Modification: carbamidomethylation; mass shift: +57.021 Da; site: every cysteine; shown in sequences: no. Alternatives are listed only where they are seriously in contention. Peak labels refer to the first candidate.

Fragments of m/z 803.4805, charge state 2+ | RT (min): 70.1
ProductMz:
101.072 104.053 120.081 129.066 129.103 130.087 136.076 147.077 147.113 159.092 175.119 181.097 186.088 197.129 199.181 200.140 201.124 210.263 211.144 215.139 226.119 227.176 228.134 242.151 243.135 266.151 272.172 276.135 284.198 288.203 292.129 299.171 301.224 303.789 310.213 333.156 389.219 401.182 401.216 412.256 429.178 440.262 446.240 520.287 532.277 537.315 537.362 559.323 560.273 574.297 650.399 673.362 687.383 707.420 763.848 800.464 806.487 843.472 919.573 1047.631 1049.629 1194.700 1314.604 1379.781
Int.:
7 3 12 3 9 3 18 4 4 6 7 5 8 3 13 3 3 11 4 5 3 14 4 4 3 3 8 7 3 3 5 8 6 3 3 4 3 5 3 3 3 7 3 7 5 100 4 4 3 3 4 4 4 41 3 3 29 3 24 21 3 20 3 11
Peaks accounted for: 175.12 y1 +R; 272.17 y2 +P; 440.26 y4 +PA; 537.32 y5 +P; 650.40 y6 +I; 707.42 y7 +G; 806.49 y8 +V; 919.57 y9 +L; 1047.63 y10 +Q; 1194.70 y11 +F; 1379.78 y13 +GQ; 227.18 b2 +LL; 284.20 b3 +G; 412.26 b4 +Q; 559.32 b5 +F; 687.38 b6 +Q; 800.46 b7 +L; 520.29 y5-NH3; 199.18 a2; 186.09 int GQ; 211.14 int IP; 242.15 int QL; 266.15 int PPA; 276.14 int QF; 299.17 int LGQ; 333.16 int GQF; 389.22 int FQL; 446.24 int LGQF; 101.07 immonium Q; 120.08 immonium F
Proposed peptides:
1) LLGQFQLVGIPPAPR, near certain, 99%
Calculated monoisotopic mass: 1604.9402 Da; Precursor mass error: +3.9 ppm; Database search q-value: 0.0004; Measured neutral mass: 1604.946 Da

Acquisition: Sample organism: Actinia fragacea. Recorded for this sample: extract: SDT buffer protein extract, trypsin digest. Digested with trypsin. Mass spectrometer: Q Exactive HF. Fragmentation method: HCD.